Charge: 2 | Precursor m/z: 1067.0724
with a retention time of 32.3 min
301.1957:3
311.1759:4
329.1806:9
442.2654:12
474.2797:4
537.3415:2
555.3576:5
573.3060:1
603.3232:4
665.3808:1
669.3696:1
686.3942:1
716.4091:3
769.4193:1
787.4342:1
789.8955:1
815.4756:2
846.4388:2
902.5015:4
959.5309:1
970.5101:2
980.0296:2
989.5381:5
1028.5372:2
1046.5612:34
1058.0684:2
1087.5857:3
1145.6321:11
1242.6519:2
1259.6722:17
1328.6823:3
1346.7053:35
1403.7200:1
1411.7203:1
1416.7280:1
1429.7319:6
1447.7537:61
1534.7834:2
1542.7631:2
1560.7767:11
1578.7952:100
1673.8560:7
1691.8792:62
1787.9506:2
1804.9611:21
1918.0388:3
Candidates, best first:
  NTLLIMTSNVGSSVIEK(cam)GGR (70%)
  another sequence or form (30%)
Observed mass: 2132.130 Da
Peak labels: 474.2797 [y4], 603.3232 [y5], 716.4091 [y6], 815.4756 [y7], 902.5015 [y8], 989.5381 [y9], 1046.5612 [y10], 1145.6321 [y11], 1259.6722 [y12], 1346.7053 [y13], 1447.7537 [y14], 1578.7952 [y15], 789.8955 [y15++], 1691.8792 [y16], 846.4388 [y16++], 1804.9611 [y17], 1918.0388 [y18], 959.5309 [y18++], 329.1806 [b3], 442.2654 [b4], 555.3576 [b5], 686.3942 [b6], 787.4342 [b7], 1087.5857 [b10], 980.0296 [b19++], 1028.5372 [y10-H2O], 1242.6519 [y12-NH3], 1328.6823 [y13-H2O], 1429.7319 [y14-H2O], 1560.7767 [y15-H2O], 1673.8560 [y16-H2O], 1787.9506 [y17-NH3], 311.1759 [b3-H2O], 537.3415 [b5-H2O], 669.3696 [b6-NH3], 769.4193 [b7-H2O], 970.5101 [b9-H2O], 1058.0684 [parent-H2O++]

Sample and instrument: The sample was sourced from Arabidopsis thaliana. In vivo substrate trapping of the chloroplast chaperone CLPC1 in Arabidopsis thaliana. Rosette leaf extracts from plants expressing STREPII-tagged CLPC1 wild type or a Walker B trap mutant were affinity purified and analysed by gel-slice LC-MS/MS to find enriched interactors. The digestion used trypsin. For these measurements the instrument was Q Exactive.